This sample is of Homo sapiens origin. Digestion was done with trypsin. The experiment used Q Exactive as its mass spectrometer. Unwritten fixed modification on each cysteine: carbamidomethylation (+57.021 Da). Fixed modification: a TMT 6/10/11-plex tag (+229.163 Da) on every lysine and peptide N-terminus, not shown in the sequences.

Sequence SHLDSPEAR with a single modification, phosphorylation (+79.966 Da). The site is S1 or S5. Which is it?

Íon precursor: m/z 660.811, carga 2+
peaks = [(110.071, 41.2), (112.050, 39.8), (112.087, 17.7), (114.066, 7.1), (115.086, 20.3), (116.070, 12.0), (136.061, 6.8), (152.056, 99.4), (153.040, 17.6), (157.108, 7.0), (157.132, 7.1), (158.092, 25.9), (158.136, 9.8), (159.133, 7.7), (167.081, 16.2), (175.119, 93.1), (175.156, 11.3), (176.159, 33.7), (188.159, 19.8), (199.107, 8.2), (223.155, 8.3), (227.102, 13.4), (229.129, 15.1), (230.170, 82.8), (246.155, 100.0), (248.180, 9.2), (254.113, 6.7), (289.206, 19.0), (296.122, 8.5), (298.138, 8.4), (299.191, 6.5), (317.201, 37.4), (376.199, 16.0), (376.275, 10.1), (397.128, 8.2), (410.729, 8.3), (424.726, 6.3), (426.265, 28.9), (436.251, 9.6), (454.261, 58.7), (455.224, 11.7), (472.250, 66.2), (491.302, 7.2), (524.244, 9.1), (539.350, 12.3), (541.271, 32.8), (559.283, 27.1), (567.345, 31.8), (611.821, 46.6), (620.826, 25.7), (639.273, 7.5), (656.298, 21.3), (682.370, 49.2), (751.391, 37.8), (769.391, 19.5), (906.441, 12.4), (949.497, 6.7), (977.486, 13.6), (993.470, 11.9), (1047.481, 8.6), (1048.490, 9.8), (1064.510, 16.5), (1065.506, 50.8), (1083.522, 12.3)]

The residue carrying it is S5: SHLDS[Phospho]PEAR. Agreement with b1 at 317.201, b2 at 454.261 and b4 at 682.370 is found for S5 but not for S1.

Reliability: almost certain
Assignments:
110.07  Imm-H
112.09  Imm-R-NH3
157.11  y1-H2O
158.09  y1-NH3
175.12  y1
199.11  internal PE-CO
227.10  internal PE
229.13  y2-NH3
230.17  cleaved tag
246.16  y2
289.21  a1
298.14  internal PEA
317.20  b1
376.20  b5-H3PO4²⁺
424.73  b6-H3PO4²⁺
426.27  a2
436.25  b2-H2O
454.26  b2
455.22  y4-NH3
472.25  y4
539.35  a3
541.27  y5-H3PO4
567.35  b3
611.82  parent-H3PO4²⁺
656.30  y6-H3PO4
682.37  b4
751.39  b5-H3PO4
906.44  y8-H3PO4
977.49  b7-H3PO4